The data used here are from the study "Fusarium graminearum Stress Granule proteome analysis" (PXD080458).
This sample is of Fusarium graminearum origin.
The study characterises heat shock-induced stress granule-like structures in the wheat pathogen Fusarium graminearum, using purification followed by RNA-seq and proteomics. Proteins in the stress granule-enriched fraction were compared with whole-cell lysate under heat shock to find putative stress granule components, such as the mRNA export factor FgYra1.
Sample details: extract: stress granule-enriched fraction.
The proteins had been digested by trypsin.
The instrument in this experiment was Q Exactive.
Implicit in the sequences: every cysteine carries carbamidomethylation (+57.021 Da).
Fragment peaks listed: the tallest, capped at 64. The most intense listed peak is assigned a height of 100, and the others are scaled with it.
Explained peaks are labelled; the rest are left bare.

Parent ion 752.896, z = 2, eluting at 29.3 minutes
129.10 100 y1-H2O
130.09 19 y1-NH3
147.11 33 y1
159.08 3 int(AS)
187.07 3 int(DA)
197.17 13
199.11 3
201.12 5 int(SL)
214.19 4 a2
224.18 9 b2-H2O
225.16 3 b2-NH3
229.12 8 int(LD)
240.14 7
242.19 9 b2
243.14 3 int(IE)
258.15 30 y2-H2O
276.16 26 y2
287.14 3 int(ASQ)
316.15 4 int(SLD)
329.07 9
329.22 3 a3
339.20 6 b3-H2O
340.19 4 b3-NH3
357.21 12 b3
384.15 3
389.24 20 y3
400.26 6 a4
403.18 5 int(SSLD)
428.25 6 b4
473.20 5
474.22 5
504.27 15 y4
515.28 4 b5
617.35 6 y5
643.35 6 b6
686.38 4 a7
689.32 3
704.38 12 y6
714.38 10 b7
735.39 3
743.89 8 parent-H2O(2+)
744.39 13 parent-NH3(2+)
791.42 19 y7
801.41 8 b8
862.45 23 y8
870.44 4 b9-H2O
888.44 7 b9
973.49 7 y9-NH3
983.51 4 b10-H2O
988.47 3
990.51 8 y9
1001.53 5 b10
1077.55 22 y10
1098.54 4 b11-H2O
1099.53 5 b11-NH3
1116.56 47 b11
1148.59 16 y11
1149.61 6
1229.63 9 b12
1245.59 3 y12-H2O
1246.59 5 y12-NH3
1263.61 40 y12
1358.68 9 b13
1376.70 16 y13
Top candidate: KLDASQASSLDIEK
Assignment confidence: 99%
Modifications: none
Elemental formula: C63H109N17O25
Calculated mass: 1503.7781 Da
Matched intensity: 92%
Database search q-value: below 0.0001
Protein: Transaldolase (FUG_LOCUS55326, A0A4E9E673)
Protein positions: 353-366
Residues whose order the peaks leave open: none